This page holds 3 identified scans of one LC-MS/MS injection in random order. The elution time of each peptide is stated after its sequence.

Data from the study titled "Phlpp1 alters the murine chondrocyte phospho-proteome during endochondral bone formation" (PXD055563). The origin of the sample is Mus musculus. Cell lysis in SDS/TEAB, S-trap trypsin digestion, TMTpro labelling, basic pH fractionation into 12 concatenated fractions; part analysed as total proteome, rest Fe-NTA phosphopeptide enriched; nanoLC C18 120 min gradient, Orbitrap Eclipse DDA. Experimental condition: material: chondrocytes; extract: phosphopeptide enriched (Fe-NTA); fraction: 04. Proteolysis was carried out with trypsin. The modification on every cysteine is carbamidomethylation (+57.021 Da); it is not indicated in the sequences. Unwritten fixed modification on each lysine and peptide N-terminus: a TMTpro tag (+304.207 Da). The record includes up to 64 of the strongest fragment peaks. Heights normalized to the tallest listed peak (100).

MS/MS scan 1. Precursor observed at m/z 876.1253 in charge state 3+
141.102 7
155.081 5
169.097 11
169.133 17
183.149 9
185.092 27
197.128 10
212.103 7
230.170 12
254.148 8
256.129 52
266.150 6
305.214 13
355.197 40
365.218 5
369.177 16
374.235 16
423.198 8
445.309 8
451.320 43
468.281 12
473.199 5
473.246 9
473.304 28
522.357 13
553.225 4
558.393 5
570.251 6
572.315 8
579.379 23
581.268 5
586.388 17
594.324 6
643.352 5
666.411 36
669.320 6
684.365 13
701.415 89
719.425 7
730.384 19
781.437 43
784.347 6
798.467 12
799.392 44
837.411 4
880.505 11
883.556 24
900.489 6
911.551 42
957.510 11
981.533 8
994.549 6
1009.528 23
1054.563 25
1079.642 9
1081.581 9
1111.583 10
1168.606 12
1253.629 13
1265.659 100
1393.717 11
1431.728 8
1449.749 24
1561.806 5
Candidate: S[Phospho]VIDPIPAPVGDSNVDSGAK (0.99)
Peak annotations:
* 141.10 = internal-PA-28
* 169.10 = internal-PA
* 169.13 = internal-PV-28
* 197.13 = internal-PV
* 254.15 = internal-PVG
* 266.15 = internal-PAP
* 305.21 = tag ion
* 365.22 = internal-PAPV
* 369.18 = internal-PVGD
* 451.32 = y1
* 473.30 = b2-98
* 522.36 = y2
* 570.25 = internal-PVGDSN
* 579.38 = y3
* 586.39 = b3-98
* 666.41 = y4
* 684.37 = b3
* 701.42 = b4-98
* 781.44 = y5
* 798.47 = b5-98
* 799.39 = b4
* 880.51 = y6
* 911.55 = b6-98
* 981.53 = a6
* 994.55 = y7
* 1009.53 = b6
* 1079.64 = b8-98
* 1081.58 = y8
* 1253.63 = y10
* 1431.73 = y12-18
* 1449.75 = y12
RT (min): 97.4

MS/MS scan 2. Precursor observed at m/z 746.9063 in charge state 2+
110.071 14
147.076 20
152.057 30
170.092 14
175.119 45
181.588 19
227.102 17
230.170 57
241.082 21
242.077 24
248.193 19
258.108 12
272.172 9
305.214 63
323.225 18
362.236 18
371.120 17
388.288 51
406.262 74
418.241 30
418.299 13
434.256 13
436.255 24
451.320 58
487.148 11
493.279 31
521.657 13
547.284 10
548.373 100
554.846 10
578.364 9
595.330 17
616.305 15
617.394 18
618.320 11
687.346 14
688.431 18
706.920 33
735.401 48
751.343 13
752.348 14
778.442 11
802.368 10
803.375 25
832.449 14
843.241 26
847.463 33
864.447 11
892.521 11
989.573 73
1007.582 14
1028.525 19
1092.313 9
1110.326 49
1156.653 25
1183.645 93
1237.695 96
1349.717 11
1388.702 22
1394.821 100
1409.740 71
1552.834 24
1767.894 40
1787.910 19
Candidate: TPGFAS[Phospho]PK (0.99)
Peak annotations:
* 305.21 = tag ion
* 406.26 = b1
* 451.32 = y1
* 548.37 = y2
* 617.39 = y3-98
* 688.43 = y4-98
* 778.44 = b5
* 847.46 = b6-98
* 892.52 = y6-98
* 989.57 = y7-98
RT (min): 69.5

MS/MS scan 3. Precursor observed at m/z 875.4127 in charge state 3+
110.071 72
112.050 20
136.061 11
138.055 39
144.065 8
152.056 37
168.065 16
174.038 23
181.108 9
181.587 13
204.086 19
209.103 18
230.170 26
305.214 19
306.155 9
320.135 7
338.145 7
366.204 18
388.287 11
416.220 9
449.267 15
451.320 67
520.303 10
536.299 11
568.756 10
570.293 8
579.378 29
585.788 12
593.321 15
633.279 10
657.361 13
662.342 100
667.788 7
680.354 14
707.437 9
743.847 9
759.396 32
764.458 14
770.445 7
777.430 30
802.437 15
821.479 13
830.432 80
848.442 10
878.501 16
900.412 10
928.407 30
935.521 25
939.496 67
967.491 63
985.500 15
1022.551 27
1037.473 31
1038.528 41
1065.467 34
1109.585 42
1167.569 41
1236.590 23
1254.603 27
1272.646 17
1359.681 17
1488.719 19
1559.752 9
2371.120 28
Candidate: GSSGS[Phospho]PAHAESYSSGGGGQQK (0.99)
Peak annotations:
* 110.07 = imm. H
* 181.11 = internal-AH-28
* 209.10 = internal-AH
* 305.21 = tag ion
* 306.16 = internal-PAH
* 320.14 = internal-HAE-18
* 338.15 = internal-HAE
* 449.27 = b2
* 451.32 = y1
* 536.30 = b3
* 568.76 = b9^2+
* 579.38 = y2
* 593.32 = b4
* 633.28 = b10^2+
* 662.34 = b5-98
* 667.79 = b11-18^2+
* 707.44 = y3
* 759.40 = b6-98
* 764.46 = y4
* 821.48 = y5
* 830.43 = b7-98
* 878.50 = y6
* 900.41 = a7
* 928.41 = b7
* 935.52 = y7
* 967.49 = b8-98
* 1022.55 = y8
* 1037.47 = a8
* 1038.53 = b9-98
* 1065.47 = b8
* 1109.59 = y9
* 1167.57 = b10-98
* 1254.60 = b11-98
* 1272.65 = y10
* 1359.68 = y11
* 1488.72 = y12
* 1559.75 = y13
RT (min): 39.3